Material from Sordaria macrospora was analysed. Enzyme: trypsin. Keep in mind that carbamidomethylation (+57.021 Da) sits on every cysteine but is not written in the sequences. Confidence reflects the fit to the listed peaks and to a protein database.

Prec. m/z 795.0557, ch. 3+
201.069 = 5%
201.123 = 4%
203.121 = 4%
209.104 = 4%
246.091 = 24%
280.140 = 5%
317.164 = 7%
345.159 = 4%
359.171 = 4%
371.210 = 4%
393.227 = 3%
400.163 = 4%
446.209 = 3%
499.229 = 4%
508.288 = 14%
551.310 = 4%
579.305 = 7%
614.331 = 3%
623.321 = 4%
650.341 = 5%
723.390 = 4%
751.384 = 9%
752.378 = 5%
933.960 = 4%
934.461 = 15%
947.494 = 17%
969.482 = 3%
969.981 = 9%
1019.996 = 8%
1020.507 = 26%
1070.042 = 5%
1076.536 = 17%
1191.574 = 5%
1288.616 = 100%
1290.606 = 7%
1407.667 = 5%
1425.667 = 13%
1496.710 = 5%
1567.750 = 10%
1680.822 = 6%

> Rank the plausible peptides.
GGMVTAWLAAHPDEPVQDFVSR [0.99]

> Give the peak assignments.
508.288 is y(4) | 623.321 is y(5) | 947.494 is y(8) | 1076.536 is y(9) | 1191.574 is y(10) | 1288.616 is y(11) | 1425.667 is y(12) | 1496.710 is y(13) | 1567.750 is y(14) | 1680.822 is y(15) | 933.960 is y(16)(2+) | 969.482 is y(17)(2+) | 1019.996 is y(18)(2+) | 246.091 is b(3) | 345.159 is b(4) | 446.209 is b(5) | 1407.667 is y(12)-18 | 499.229 is b(6)-18 | 317.164 is a(4) | 201.123 is int(VT) | 209.104 is int(AH) | 280.140 is int(AAH) | 359.171 is int(TAW) | 371.210 is int(AWL) | 393.227 is int(LAAH)

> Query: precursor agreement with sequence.
The error is +1.1 ppm relative to the theoretical m/z of 795.0548.